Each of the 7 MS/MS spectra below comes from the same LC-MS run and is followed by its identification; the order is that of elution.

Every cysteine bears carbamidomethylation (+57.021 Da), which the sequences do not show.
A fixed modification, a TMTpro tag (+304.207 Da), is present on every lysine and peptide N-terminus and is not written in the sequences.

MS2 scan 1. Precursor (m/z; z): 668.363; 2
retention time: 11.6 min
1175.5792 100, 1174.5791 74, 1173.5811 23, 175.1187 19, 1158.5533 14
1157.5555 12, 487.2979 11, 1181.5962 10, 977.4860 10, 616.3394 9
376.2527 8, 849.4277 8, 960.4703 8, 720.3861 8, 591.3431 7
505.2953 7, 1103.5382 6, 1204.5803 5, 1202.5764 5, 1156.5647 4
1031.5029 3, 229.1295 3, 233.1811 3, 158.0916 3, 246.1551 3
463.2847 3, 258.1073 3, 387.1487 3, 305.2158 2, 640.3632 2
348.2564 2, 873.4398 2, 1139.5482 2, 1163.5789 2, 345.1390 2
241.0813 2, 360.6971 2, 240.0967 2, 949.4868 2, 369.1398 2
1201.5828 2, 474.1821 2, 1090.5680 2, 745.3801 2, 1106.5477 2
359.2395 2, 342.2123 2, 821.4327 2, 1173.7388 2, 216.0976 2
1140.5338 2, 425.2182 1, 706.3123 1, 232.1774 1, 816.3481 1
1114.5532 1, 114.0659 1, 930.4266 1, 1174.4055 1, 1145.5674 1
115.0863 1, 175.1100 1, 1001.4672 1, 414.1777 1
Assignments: 175.1187 (y1); 487.2979 (y4); 977.4860 (b6); 616.3394 (y5); 376.2527 (b1); 849.4277 (b5); 960.4703 (y8); 720.3861 (b4); 591.3431 (b3); 229.1295 (y2-NH3); 158.0916 (y1-NH3); 246.1551 (y2); 463.2847 (b2); 387.1487 (int(QEE)); 305.2158 (intact tag); 348.2564 (a1); 873.4398 (y7); 345.1390 (int(SQE)); 949.4868 (a6); 369.1398 (int(QEE-H2O)); 474.1821 (int(SQEE)); 1090.5680 (b7); 745.3801 (y6); 359.2395 (y3); 342.2123 (y3-NH3); 821.4327 (a5)
Peptide: ASQEEQIAR - very strong
Calculated mass: 1334.7115 Da; Explained intensity: 29%; Precursor neutral mass: 1334.711 Da

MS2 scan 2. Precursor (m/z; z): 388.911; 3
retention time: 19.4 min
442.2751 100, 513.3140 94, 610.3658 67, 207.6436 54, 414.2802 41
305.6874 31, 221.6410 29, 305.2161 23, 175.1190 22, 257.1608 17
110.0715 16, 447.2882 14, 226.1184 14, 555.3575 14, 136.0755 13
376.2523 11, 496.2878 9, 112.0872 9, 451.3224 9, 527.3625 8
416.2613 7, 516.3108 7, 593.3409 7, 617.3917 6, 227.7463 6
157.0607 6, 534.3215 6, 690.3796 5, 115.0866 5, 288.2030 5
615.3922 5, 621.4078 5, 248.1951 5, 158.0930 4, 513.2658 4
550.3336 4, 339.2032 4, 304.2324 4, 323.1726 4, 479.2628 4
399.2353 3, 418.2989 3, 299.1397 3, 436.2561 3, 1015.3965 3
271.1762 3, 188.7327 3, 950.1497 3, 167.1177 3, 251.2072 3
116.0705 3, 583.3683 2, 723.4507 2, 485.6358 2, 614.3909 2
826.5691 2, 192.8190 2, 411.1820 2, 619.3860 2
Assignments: 442.2751 (b1); 513.3140 (y4); 610.3658 (y5); 414.2802 (a1); 305.6874 (y5^2); 221.6410 (b1^2); 305.2161 (intact tag); 175.1190 (y1); 257.1608 (y4^2); 110.0715 (immonium H); 226.1184 (int(PQ)); 555.3575 (b2); 496.2878 (y4-NH3); 112.0872 (immonium R-NH3); 527.3625 (a2); 416.2613 (y3); 593.3409 (y5-NH3); 288.2030 (y2); 158.0930 (y1-NH3); 339.2032 (int(PQL)); 323.1726 (int(PPQ)); 399.2353 (y3-NH3); 436.2561 (int(LPPQ)); 271.1762 (y2-NH3); 723.4507 (y6)
Peptide: HLPPQLR - very strong
Calculated mass: 1163.7100 Da; Explained intensity: 72%; Precursor neutral mass: 1163.711 Da

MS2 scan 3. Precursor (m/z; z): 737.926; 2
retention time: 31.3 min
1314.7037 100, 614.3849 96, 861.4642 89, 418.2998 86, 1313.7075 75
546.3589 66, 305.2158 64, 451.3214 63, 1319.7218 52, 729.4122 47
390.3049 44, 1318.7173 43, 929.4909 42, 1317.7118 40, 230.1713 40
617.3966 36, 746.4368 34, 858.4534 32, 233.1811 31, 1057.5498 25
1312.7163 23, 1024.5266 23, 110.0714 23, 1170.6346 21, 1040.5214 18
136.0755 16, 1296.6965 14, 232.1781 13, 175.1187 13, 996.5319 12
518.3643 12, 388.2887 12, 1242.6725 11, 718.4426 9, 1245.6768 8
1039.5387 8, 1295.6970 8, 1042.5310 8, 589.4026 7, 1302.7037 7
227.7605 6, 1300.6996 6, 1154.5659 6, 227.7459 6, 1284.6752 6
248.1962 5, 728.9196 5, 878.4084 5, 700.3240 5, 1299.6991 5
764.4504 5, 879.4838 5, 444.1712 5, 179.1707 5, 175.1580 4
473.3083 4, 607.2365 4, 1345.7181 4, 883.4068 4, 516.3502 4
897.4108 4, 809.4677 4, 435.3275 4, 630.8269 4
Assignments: 614.3849 (y2); 861.4642 (b5); 418.2998 (b1); 546.3589 (b2); 305.2158 (intact tag); 451.3214 (y1); 729.4122 (y3); 390.3049 (a1); 929.4909 (y5); 617.3966 (b3); 746.4368 (b4); 858.4534 (y4); 1057.5498 (y6); 1024.5266 (b6); 1040.5214 (y6-NH3); 136.0755 (immonium Y); 996.5319 (a6); 518.3643 (a2); 718.4426 (a4); 1039.5387 (y6-H2O); 589.4026 (a3); 728.9196 (p-H2O^2); 444.1712 (int(QAED))
Peptide: LQAEDYK - very strong
Calculated mass: 1473.8324 Da; Explained intensity: 56%; Precursor neutral mass: 1473.837 Da

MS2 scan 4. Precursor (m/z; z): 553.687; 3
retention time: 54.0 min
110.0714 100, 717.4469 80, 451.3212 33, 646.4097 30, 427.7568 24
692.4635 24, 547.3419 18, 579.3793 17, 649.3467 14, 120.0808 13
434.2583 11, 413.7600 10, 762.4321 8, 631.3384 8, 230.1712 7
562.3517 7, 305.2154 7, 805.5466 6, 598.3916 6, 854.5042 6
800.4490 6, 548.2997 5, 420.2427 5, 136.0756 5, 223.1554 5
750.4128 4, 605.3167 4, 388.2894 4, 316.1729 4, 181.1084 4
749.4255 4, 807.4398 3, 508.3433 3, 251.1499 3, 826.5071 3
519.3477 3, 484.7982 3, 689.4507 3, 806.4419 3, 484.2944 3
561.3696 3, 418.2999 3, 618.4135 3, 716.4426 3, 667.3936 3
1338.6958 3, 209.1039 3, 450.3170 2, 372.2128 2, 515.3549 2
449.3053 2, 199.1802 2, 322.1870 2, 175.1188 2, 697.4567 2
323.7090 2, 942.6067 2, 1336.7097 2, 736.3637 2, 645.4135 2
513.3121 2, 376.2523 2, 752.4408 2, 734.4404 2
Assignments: 110.0714 (immonium H); 717.4469 (b4); 451.3212 (y1); 646.4097 (b3); 427.7568 (b5^2); 692.4635 (y3); 547.3419 (b2); 579.3793 (y2); 434.2583 (b1); 562.3517 (y2-NH3); 305.2154 (intact tag); 805.5466 (y4); 854.5042 (b5); 223.1554 (int(HI-CO)); 181.1084 (int(AH-CO)); 251.1499 (int(HI)); 826.5071 (a5); 519.3477 (a2); 484.7982 (b6^2 isotope); 689.4507 (a4); 484.2944 (b6^2); 561.3696 (y2-H2O); 618.4135 (a3); 209.1039 (int(AH)); 322.1870 (int(AHI)); 942.6067 (y5)
Peptide: EIVAHIIQK - very strong
Calculated mass: 1658.0376 Da; Explained intensity: 72%; Precursor neutral mass: 1658.039 Da

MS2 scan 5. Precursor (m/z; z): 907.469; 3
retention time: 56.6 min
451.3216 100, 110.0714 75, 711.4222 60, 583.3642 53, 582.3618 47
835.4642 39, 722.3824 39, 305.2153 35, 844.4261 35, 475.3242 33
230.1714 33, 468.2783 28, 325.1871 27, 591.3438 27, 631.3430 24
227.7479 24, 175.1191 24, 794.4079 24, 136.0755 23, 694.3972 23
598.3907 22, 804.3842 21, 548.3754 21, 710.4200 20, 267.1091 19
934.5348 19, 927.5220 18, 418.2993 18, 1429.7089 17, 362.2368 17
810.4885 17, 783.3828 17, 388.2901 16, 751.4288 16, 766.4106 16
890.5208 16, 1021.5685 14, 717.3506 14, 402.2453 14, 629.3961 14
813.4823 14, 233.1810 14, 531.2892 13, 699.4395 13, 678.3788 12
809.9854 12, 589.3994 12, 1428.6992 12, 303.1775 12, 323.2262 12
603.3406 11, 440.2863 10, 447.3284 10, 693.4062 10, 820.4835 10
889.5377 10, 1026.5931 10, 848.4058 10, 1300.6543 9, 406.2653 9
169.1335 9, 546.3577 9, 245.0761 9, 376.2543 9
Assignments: 451.3216 (y1); 110.0714 (immonium H); 835.4642 (b5); 722.3824 (b4); 305.2153 (intact tag); 591.3438 (b3); 136.0755 (immonium Y); 598.3907 (y2); 934.5348 (b6); 927.5220 (y5); 1429.7089 (b10 isotope); 783.3828 (b11^2); 1021.5685 (b7); 813.4823 (y4); 699.4395 (y3); 1428.6992 (b10); 1026.5931 (y6); 376.2543 (b1)
Peptide: ASQMIVSYDEHEVNNTFK - very strong
Calculated mass: 2719.3773 Da; Explained intensity: 36%; Precursor neutral mass: 2719.385 Da

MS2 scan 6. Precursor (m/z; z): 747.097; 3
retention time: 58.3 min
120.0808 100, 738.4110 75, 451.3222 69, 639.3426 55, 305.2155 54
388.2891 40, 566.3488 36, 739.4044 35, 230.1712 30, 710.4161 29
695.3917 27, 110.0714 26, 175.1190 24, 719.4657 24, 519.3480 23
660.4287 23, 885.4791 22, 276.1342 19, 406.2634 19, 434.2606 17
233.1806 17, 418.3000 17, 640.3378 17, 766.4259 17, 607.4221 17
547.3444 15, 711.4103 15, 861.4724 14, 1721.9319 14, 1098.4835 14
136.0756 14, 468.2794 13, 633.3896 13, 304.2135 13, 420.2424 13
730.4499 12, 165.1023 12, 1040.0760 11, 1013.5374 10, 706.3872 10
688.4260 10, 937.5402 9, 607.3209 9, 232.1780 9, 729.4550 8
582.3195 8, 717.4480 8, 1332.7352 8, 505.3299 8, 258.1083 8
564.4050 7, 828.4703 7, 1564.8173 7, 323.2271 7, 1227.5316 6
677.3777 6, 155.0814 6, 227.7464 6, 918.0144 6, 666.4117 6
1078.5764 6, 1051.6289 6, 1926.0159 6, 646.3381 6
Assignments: 305.2155 (intact tag); 175.1190 (y1); 519.3480 (b2); 406.2634 (b1); 607.4221 (y2); 304.2135 (y2^2); 937.5402 (y5); 717.4480 (b4)
Peptide: TLPTMNNLISQDKR - strong
Calculated mass: 2238.2651 Da; Explained intensity: 14%; Precursor neutral mass: 2238.269 Da

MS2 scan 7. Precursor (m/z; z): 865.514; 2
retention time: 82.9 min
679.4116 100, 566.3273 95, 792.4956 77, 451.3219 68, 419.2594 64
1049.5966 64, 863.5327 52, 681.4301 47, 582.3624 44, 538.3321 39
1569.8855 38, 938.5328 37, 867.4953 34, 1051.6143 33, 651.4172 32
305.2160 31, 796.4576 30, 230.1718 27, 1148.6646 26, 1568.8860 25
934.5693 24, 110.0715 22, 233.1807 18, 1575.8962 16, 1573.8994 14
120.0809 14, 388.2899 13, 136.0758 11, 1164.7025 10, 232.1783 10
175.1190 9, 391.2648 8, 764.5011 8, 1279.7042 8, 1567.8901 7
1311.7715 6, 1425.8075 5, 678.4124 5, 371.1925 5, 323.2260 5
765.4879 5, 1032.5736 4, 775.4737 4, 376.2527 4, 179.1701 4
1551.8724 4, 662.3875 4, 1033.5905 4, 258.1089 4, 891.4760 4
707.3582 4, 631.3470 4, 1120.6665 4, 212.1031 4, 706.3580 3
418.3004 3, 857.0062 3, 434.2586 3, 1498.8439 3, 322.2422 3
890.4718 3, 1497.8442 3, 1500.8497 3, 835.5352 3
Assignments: 679.4116 (b3); 566.3273 (b2); 792.4956 (b4); 451.3219 (y1); 419.2594 (b1); 1049.5966 (b7); 863.5327 (b5); 681.4301 (y3); 582.3624 (y2); 538.3321 (a2); 938.5328 (y6); 867.4953 (y5); 1051.6143 (y7); 651.4172 (a3); 305.2160 (intact tag); 796.4576 (y4); 1148.6646 (b8); 934.5693 (b6); 120.0809 (immonium F); 1164.7025 (y8); 391.2648 (a1); 764.5011 (a4); 1279.7042 (b9); 1311.7715 (y9); 371.1925 (int(LAAD)); 1032.5736 (b7-NH3); 775.4737 (b4-NH3); 662.3875 (b3-NH3); 258.1089 (int(AAD)); 1120.6665 (a8); 857.0062 (p-NH3^2); 835.5352 (a5)
Peptide: NFILAADVMK - very strong
Calculated mass: 1729.0094 Da; Explained intensity: 77%; Precursor neutral mass: 1729.013 Da

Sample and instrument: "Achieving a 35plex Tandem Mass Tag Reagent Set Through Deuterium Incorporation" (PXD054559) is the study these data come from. The sample originates from Homo sapiens. The protease here was trypsin. How were the ions fragmented? By HCD.